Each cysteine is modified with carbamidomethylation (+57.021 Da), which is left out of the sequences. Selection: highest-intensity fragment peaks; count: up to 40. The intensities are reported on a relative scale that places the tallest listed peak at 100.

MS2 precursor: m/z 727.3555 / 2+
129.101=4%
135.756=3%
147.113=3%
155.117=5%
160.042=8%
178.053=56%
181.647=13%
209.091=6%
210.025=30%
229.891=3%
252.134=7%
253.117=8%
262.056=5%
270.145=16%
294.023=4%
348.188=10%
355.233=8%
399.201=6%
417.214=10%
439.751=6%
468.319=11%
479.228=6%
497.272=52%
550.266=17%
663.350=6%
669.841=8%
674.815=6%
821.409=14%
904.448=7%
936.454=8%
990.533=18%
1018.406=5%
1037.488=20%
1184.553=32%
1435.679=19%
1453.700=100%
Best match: (+26)-DKFTDSAIAMNSK
Chance of being right: 80%
Close rivals: anything else (20%)
Annotated peaks:
ion	m/z
prec	1453.700
y11	1184.553
y10	1037.488
y5	550.266
b2	270.145
b3	417.214
y3	348.188
y9	936.454
b2-NH3	253.117
b8	904.448
b2-H2O	252.134
y4	479.228
b3-H2O	399.201
y6	663.350
y1-H2O	129.101
y1	147.113

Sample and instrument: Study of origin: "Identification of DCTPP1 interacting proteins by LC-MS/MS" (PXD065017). Sample source (organism): Homo sapiens. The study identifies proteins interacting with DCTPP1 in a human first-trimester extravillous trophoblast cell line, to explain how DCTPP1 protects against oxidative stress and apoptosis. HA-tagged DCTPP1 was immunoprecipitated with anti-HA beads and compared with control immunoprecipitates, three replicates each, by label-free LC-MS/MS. Anti-HA immunoprecipitation from cell lysates with Dynabeads A, SDS-PAGE, in-gel reduction, alkylation and trypsin digestion, C18 StageTip cleanup; nanoLC-MS/MS on Orbitrap, data-dependent HCD, label-free quantification with MaxQuant. Sample conditions: strain: HTR-8/SVneo; material: cell lysate; treatment: anti-HA immunoprecipitation; extract: anti-HA immunoprecipitate, in-gel tryptic digest. The proteins had been digested by trypsin. Instrument: Orbitrap Eclipse. Charge deconvolution was applied to those fragments whose charge was readable.